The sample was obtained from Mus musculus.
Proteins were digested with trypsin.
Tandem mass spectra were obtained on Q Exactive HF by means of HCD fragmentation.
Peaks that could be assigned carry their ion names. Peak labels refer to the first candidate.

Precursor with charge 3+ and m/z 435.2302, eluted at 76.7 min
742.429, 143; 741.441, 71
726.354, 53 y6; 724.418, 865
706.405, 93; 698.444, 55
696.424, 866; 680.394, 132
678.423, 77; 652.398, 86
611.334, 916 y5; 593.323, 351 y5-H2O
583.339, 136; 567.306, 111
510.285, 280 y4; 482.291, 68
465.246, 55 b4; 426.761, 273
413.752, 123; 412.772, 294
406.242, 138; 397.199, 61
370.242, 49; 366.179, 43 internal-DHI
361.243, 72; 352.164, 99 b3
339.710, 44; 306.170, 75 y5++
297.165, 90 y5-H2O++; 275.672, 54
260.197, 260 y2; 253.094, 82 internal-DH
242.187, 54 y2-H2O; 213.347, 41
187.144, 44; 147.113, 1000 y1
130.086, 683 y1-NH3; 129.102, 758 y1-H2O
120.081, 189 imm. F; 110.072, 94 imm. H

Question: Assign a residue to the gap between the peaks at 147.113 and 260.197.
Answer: Gap 113.084: leucine or isoleucine (L/I), residue mass 113.084.

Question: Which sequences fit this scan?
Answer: VDHIIDTCFLK - 0.99